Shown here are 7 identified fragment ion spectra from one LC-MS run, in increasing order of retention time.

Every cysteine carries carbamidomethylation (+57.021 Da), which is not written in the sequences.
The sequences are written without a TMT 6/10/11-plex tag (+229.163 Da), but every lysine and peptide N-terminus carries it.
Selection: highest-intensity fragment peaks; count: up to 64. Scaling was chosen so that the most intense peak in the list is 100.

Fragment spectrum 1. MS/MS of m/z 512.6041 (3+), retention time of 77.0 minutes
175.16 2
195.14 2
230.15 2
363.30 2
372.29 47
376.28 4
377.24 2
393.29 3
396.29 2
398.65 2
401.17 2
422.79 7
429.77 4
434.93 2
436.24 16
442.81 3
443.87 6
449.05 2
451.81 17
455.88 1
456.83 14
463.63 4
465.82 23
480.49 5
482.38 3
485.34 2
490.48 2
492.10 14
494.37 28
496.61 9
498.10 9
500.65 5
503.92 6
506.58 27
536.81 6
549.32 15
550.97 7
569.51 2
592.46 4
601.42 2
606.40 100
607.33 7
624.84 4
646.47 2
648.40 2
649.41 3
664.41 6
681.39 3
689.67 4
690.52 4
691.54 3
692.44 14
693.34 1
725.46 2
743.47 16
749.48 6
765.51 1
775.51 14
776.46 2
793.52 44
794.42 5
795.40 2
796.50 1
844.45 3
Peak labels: 436.24 y_3 | 549.32 y_4 | 606.40 y_5 | 743.47 y_6 | 372.29 y_6 2+ | 844.45 y_7 | 422.79 y_7 2+ | 393.29 b_1 | 692.44 b_3 | 793.52 b_4 | 465.82 b_5 2+ | 494.37 b_6 2+ | 550.97 b_7 2+ | 681.39 b_9 2+ | 775.51 b_4-H2O | 456.83 b_5-H2O 2+ | 664.41 a_3 | 607.33 y_5 13C | 693.34 b_3 13C | 776.46 b_4-H2O 13C | 794.42 b_4 13C
Proposed peptide: YLWTHGITCR
Posterior probability: 99%
Could also be: none
Modified residues: only the fixed ones | Elemental formula: C67[13C]4H107N18[15N]O17S | Explained intensity: 67% | Organism: Homo sapiens | Precursor neutral mass: 1534.790 Da

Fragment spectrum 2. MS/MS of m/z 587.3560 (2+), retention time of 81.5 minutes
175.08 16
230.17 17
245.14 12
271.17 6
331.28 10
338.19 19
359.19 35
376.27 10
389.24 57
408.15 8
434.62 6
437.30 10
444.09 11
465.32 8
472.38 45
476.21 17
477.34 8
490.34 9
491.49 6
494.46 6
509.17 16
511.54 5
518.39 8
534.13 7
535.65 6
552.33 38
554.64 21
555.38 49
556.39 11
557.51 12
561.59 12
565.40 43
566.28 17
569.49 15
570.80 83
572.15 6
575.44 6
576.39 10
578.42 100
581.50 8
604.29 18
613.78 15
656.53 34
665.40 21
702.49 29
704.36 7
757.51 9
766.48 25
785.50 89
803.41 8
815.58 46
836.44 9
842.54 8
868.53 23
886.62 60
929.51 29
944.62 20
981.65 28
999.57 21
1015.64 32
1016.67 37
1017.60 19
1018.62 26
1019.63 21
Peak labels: 175.08 y_1 | 389.24 y_3 | 518.39 y_4 | 702.49 y_6 | 815.58 y_7 | 359.19 b_1 | 472.38 b_2 | 656.53 b_4 | 785.50 b_5 | 886.62 b_6 | 999.57 b_7 | 271.17 y_2-NH3 | 868.53 b_6-H2O | 981.65 b_7-H2O | 331.28 a_1 | 557.51 a_3 | 757.51 a_5 | 578.42 p-H2O 2+
Proposed peptide: EILAETIR
Posterior probability: 98%
Could also be: none
Modified residues: only the fixed ones | Elemental formula: C49[13C]4H93N12[15N]O16 | Explained intensity: 44% | Organism: Homo sapiens | Precursor neutral mass: 1172.697 Da

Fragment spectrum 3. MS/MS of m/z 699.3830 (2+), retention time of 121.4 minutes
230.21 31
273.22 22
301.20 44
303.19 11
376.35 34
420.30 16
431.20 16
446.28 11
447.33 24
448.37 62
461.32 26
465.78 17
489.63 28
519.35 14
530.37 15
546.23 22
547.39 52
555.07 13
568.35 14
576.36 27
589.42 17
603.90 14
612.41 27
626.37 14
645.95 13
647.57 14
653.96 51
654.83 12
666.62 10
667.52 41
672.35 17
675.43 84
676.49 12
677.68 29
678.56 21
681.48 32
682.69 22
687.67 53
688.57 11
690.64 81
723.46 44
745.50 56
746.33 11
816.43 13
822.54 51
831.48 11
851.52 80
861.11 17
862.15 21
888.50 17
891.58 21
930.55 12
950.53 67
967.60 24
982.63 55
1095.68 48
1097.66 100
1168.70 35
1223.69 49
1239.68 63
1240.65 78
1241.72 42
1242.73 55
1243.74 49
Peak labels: 303.19 y_2 | 576.36 y_4 | 723.46 y_5 | 851.52 y_6 | 950.53 y_7 | 1097.66 y_8 | 301.20 b_1 | 448.37 b_2 | 547.39 b_3 | 675.43 b_4 | 822.54 b_5 | 982.63 b_6 | 1095.68 b_7 | 1223.69 b_8 | 273.22 a_1 | 420.30 a_2 | 519.35 a_3 | 690.64 p-H2O 2+ | 676.49 b_4 13C
Proposed peptide: AFVQFCIQR
Posterior probability: 99%
Could also be: none
Modified residues: only the fixed ones | Elemental formula: C61[13C]4H101N16[15N]O15S | Explained intensity: 44% | Organism: Homo sapiens | Precursor neutral mass: 1396.751 Da

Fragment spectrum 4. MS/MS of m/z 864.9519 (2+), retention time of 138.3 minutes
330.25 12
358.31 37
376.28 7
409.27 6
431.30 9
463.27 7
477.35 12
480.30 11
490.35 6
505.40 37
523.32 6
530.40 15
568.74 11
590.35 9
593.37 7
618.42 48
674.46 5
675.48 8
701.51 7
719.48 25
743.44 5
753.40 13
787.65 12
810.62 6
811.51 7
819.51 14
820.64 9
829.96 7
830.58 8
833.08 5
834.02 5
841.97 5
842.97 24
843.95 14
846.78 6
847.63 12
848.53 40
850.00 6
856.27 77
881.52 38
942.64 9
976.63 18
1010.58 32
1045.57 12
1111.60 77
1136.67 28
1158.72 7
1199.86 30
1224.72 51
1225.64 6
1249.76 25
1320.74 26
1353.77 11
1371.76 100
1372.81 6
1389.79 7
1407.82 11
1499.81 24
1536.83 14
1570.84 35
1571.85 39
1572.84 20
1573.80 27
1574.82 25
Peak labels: 409.27 y_3 | 480.30 y_4 | 593.37 y_5 | 753.40 y_6 | 881.52 y_7 | 1010.58 y_8 | 1111.60 y_9 | 1224.72 y_10 | 1371.76 y_11 | 358.31 b_1 | 505.40 b_2 | 618.42 b_3 | 719.48 b_4 | 848.53 b_5 | 976.63 b_6 | 1136.67 b_7 | 1249.76 b_8 | 1320.74 b_9 | 1407.82 b_10 | 463.27 y_4-NH3 | 1353.77 y_11-H2O | 701.51 b_4-H2O | 830.58 b_5-H2O | 1389.79 b_10-H2O | 1536.83 b_11-H2O | 330.25 a_1 | 477.35 a_2 | 590.35 a_3 | 856.27 p-H2O 2+ | 1225.64 y_10 13C | 1372.81 y_11 13C
Proposed peptide: QFLTEQCIASFR
Posterior probability: 99%
Could also be: none
Modified residues: only the fixed ones | Elemental formula: C74[13C]4H122N19[15N]O22S | Explained intensity: 65% | Organism: Homo sapiens | Precursor neutral mass: 1727.889 Da

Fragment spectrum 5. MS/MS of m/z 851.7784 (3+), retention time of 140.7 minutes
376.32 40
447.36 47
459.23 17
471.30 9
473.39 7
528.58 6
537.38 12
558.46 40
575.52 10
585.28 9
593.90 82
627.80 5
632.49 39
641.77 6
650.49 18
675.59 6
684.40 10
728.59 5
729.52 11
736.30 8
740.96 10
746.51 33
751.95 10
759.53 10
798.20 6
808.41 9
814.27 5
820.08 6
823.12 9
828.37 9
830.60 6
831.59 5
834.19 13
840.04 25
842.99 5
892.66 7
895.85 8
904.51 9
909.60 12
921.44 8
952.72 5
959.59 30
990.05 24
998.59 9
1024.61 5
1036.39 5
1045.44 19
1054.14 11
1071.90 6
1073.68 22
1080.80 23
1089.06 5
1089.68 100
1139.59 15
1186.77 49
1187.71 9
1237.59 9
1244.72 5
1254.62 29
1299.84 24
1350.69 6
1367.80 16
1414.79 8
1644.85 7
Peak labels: 376.32 y_1 | 447.36 y_2 | 575.52 y_3 | 632.49 y_4 | 746.51 y_5 | 909.60 y_6 | 1024.61 y_7 | 1139.59 y_8 | 1254.62 y_9 | 627.80 y_9 2+ | 1367.80 y_10 | 684.40 y_10 2+ | 740.96 y_11 2+ | 798.20 y_12 2+ | 998.59 y_16 2+ | 459.23 b_3 | 558.46 b_4 | 759.53 b_6 | 959.59 b_8 | 1073.68 b_9 | 537.38 b_9 2+ | 1186.77 b_10 | 593.90 b_10 2+ | 1299.84 b_11 | 650.49 b_11 2+ | 1414.79 b_12 | 1644.85 b_14 | 823.12 b_14 2+ | 904.51 b_15 2+ | 1054.14 b_18 2+ | 1089.68 b_19 2+ | 728.59 y_5-H2O | 729.52 y_5-NH3 | 892.66 y_6-NH3 | 1237.59 y_9-NH3 | 1350.69 y_10-NH3 | 675.59 y_10-H2O 2+ | 952.72 b_16-H2O 2+ | 1080.80 b_19-H2O 2+ | 1187.71 b_10 13C
Proposed peptide: GTAVSNSLNILDDDYNGQAK
Posterior probability: 99%
Could also be: none
Modified residues: only the fixed ones | Elemental formula: C103[13C]8H179N27[15N]2O39 | Explained intensity: 79% | Organism: Homo sapiens | Precursor neutral mass: 2552.313 Da

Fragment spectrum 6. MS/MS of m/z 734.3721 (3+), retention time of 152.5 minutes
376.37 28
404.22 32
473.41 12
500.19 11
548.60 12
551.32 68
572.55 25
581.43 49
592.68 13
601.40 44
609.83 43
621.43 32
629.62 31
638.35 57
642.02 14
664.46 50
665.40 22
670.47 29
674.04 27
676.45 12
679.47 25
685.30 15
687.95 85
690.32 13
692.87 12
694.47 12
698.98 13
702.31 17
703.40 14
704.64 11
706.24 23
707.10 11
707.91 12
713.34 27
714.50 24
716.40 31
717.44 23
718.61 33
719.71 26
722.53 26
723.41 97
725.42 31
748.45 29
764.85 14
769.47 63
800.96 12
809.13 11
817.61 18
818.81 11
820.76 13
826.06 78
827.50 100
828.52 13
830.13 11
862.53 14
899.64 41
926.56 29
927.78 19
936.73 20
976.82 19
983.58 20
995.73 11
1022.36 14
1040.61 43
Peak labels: 404.22 y_4 | 551.32 y_5 | 664.46 y_6 | 827.50 y_7 | 926.56 y_8 | 983.58 y_9 | 1040.61 y_10 | 642.02 y_12 2+ | 670.47 y_13 2+ | 800.96 y_15 2+ | 601.40 b_4 | 748.45 b_5 | 862.53 b_6 | 581.43 b_9 2+ | 609.83 b_10 2+ | 638.35 b_11 2+ | 687.95 b_12 2+ | 769.47 b_13 2+ | 826.06 b_14 2+ | 899.64 b_15 2+ | 572.55 b_9-H2O 2+ | 629.62 b_11-H2O 2+ | 665.40 y_6 13C | 828.52 y_7 13C
Proposed peptide: GNSIFNGNQGGVYIFGDGR
Posterior probability: 99%
Could also be: none
Modified residues: only the fixed ones | Elemental formula: C94[13C]4H146N27[15N]O30 | Explained intensity: 55% | Organism: Homo sapiens | Precursor neutral mass: 2200.094 Da

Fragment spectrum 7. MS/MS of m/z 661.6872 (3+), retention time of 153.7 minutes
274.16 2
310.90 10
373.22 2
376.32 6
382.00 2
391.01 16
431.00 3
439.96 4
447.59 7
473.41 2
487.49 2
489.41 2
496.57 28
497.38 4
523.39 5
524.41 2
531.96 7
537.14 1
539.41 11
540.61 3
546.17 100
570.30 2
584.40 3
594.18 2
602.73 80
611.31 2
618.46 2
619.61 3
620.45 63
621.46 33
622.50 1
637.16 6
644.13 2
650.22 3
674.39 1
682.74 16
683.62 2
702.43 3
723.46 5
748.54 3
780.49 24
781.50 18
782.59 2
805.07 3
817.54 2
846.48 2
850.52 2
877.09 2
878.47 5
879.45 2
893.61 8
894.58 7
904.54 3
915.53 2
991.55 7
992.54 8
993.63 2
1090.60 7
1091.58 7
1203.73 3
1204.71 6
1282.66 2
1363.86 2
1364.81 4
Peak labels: 376.32 y_1 | 523.39 y_2 | 620.45 y_3 | 310.90 y_3 2+ | 780.49 y_4 | 391.01 y_4 2+ | 893.61 y_5 | 992.54 y_6 | 878.47 b_6 | 439.96 b_6 2+ | 991.55 b_7 | 496.57 b_7 2+ | 1090.60 b_8 | 546.17 b_8 2+ | 1203.73 b_9 | 602.73 b_9 2+ | 682.74 b_10 2+ | 524.41 y_2 13C | 621.46 y_3 13C | 879.45 b_6 13C | 993.63 y_6 13C
Proposed peptide: DSCNTALVLCPFK
Posterior probability: 99%
Could also be: none
Modified residues: only the fixed ones | Elemental formula: C81[13C]8H145N19[15N]2O25S2 | Explained intensity: 75% | Organism: Homo sapiens | Precursor neutral mass: 1982.040 Da

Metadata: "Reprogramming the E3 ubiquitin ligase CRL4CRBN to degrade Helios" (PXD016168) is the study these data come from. The sample was sourced from Homo sapiens. Experimental condition: run type: fraction series; strain: Jurkat; material: cells; health: T-cell acute lymphoblastic leukemia cell line; time: 4 hours; tmt channels: vehicle (DMSO) x3, ALV1 1 µM, ALV2 1 µM; fraction: 14. Digest: trypsin. The fragmentation method was CID, and the measurements were made on Orbitrap Fusion Lumos. Fragment m/z values are accurate only to about 0.5.